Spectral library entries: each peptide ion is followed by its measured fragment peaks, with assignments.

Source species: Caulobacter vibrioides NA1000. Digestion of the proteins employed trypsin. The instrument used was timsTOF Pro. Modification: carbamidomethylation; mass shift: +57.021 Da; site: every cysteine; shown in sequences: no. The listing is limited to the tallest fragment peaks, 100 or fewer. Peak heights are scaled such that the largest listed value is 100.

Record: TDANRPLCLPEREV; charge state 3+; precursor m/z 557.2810
225.087 = 2
296.133 = 1
296.646 = 2
302.117 = 1
315.663 = 4
327.670 = 1
328.657 = 2
342.188 = 2 = int ANR
343.183 = 4
362.199 = 3
362.878 = 2
366.175 = 2
371.173 = 2 = int PLC
372.177 = 2
375.696 = 1 = b7-H2O++
376.187 = 1 = b7-NH3++
384.208 = 2
384.704 = 5 = b7++
393.218 = 2
393.722 = 2
403.226 = 3 = y3
413.219 = 1
415.192 = 1 = int ERE
416.726 = 2
419.219 = 2
431.821 = 1
439.237 = 2
441.454 = 1
442.214 = 3
445.225 = 2
452.920 = 2
455.715 = 2 = b8-H2O++
461.762 = 1
483.982 = 2
484.251 = 5
505.181 = 2
510.210 = 2
512.767 = 1
521.261 = 2 = b9++
530.256 = 5
532.271 = 7 = y4
540.252 = 3 = b5-H2O
541.238 = 2 = b5-NH3
550.966 = 2
551.280 = 3 = parent-H2O+++
566.801 = 1
570.294 = 1
571.294 = 2
604.325 = 4
611.316 = 3 = y5-H2O
612.301 = 5 = y5-NH3
613.318 = 3
621.349 = 2
629.324 = 100 = y5
629.329 = 10
635.342 = 3
639.355 = 1
641.328 = 4
643.309 = 2
667.350 = 2
672.309 = 2
677.838 = 3
678.348 = 2
684.364 = 5
713.374 = 2
724.398 = 2 = y6-H2O
732.893 = 2
735.362 = 4
740.407 = 10 = a7
742.412 = 9 = y6
743.395 = 3
745.422 = 2
750.389 = 4 = b7-H2O
751.364 = 2 = b7-NH3
767.875 = 1 = b13-H2O++
768.403 = 14 = b7
776.389 = 3 = y13-NH3++
777.883 = 2
797.451 = 3
799.381 = 3
825.442 = 2
827.454 = 1
837.421 = 8
900.431 = 8 = a8
902.435 = 4 = y7
911.414 = 2 = b8-NH3
928.429 = 27 = b8
997.513 = 2 = y8-H2O
1013.526 = 3 = a9
1025.525 = 1
1041.523 = 8 = b9
1112.578 = 2 = y9
1114.592 = 2
1382.724 = 25 = y11
1436.742 = 4 = y12-NH3
1453.756 = 60 = y12
1463.738 = 4
1568.783 = 39 = y13
1570.785 = 12
1669.839 = 3 = parent
Posterior probability: 0.99

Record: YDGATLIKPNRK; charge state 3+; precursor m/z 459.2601
230.112 = 10
233.094 = 3
251.103 = 3 = a2
257.093 = 4
268.164 = 5
279.097 = 5 = b2
280.170 = 6
287.184 = 4
294.150 = 9
303.217 = 4 = y2
305.167 = 3
309.121 = 9
325.185 = 14
327.126 = 11
327.134 = 6
330.169 = 6
336.123 = 5 = b3
345.140 = 13 = int DGAT
348.011 = 7
357.220 = 4
361.140 = 4
368.205 = 15 = int PNR
369.186 = 4
369.551 = 5
370.688 = 10
379.163 = 4
383.202 = 12
386.210 = 7
386.248 = 3
388.130 = 3
394.206 = 5
395.191 = 5
399.224 = 3
400.228 = 6 = y3-NH3
404.226 = 3
405.590 = 8
414.208 = 4
417.256 = 5 = y3
421.264 = 8
423.132 = 5
429.170 = 5
430.237 = 5
435.036 = 6
437.261 = 15
440.214 = 9
442.150 = 5
455.262 = 4
473.167 = 6
480.260 = 8 = b9++
482.301 = 4
485.290 = 8
485.785 = 6
485.806 = 5
490.186 = 4
490.200 = 3 = b5-H2O
492.200 = 3
496.299 = 10 = y4-H2O
497.283 = 25 = y4-NH3
503.234 = 4
508.287 = 3
509.205 = 3
512.326 = 4 = y9-NH3++
513.255 = 6
514.312 = 64 = y4
518.319 = 3
521.330 = 4
540.838 = 15 = y10-NH3++
541.203 = 3
542.811 = 5
543.318 = 12
547.270 = 5
549.331 = 5
549.349 = 11 = y10++
549.846 = 20
557.277 = 7
585.843 = 4
593.785 = 5
598.351 = 5 = y11-NH3++
598.851 = 6 = y11-NH3++ 13C
606.858 = 56 = y11++
624.396 = 4
625.375 = 8 = y5-NH3
627.393 = 13
642.404 = 89 = y5
681.454 = 6
720.450 = 4
737.483 = 4
738.461 = 6 = y6-NH3
739.477 = 14
755.490 = 100 = y6
756.509 = 8
796.406 = 6
808.347 = 3
851.546 = 5 = y7-NH3
868.577 = 9 = y7
948.290 = 4
969.628 = 14 = y8
970.620 = 15
971.644 = 3
1010.453 = 3
Posterior probability: 0.99